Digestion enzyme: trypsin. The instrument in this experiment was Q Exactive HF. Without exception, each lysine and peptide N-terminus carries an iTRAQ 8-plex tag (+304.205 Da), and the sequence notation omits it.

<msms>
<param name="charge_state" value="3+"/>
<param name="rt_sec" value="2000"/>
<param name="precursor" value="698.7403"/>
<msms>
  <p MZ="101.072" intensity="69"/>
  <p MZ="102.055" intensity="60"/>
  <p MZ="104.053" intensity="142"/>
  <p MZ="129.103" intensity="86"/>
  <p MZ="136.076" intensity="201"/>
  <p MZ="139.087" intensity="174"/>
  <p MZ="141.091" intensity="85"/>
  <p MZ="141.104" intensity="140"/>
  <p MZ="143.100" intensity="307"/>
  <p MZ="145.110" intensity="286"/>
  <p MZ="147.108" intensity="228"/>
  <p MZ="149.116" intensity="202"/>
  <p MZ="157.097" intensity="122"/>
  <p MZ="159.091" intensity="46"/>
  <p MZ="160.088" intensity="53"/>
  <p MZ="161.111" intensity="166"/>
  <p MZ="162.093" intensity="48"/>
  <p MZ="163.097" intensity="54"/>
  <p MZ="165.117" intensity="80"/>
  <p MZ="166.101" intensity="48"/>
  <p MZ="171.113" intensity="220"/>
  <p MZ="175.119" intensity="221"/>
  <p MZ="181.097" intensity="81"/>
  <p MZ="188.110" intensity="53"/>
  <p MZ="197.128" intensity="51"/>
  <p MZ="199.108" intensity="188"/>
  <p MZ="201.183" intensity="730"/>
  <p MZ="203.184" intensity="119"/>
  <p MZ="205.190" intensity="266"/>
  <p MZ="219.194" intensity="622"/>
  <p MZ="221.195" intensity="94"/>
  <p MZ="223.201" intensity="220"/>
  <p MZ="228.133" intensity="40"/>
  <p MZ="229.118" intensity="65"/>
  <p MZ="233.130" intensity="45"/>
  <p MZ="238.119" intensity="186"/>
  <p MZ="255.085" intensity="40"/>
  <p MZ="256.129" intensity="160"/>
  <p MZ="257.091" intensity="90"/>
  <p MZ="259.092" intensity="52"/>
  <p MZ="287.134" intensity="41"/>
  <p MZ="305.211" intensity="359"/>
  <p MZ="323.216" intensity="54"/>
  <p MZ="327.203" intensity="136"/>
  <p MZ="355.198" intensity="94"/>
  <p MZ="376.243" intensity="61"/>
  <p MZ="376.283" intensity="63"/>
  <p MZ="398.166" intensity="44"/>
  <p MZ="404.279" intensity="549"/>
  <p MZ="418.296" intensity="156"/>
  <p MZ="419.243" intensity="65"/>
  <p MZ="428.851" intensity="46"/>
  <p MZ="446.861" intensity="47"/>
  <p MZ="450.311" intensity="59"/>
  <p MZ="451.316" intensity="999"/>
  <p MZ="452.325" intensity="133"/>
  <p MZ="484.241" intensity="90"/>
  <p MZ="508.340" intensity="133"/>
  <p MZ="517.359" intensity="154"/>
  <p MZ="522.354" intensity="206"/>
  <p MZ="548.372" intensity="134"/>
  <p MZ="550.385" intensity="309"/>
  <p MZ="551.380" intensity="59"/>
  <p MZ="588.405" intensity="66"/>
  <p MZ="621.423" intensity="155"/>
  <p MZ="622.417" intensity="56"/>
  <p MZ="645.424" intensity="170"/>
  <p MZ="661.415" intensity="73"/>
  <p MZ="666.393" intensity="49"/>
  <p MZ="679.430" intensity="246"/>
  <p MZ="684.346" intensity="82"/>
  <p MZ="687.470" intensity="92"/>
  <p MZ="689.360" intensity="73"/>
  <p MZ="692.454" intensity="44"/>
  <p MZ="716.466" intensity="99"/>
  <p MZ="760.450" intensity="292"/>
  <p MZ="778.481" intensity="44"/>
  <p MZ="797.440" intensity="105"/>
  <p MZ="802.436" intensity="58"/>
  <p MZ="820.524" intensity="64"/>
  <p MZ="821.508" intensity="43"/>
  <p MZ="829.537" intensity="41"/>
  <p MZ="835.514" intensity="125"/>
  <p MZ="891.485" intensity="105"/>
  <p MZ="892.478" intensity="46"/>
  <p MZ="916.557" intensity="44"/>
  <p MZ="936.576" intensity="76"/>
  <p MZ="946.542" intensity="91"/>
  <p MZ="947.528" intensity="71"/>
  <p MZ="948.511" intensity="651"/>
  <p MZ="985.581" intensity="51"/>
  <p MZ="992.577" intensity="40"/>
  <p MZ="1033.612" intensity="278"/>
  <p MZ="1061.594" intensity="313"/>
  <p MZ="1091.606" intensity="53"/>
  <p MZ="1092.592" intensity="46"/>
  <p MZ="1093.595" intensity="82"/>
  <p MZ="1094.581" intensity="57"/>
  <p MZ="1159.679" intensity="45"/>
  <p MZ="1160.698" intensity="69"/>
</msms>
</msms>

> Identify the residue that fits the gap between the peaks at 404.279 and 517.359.
The residue mass of leucine or isoleucine (L/I) is 113.084, which matches the gap of 113.080.

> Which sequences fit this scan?
VLQDMGLPTGVEVK, probability 0.99

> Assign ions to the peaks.
101.072 imm. Q | 102.055 imm. E | 104.053 imm. M | 238.119 int(PTG-H2O) | 256.129 int(PTG) | 305.211 tag ion | 355.198 int(PTGV) | 376.283 a1+ | 404.279 b1+ | 451.316 y1+ | 484.241 int(PTGVE) | 517.359 b2+ | 550.385 y2+ | 645.424 b3+ | 661.415 y3-H2O+ | 679.430 y3+ | 760.450 b4+ | 835.514 y5+ | 891.485 b5+ | 936.576 y6+ | 948.511 b6+ | 1033.612 y7+ | 1061.594 b7+

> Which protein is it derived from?
Interleukin enhancer binding factor 3b (A0A3Q1EYB2), residues 558 to 571; the same sequence is also encoded elsewhere (other genes: 3).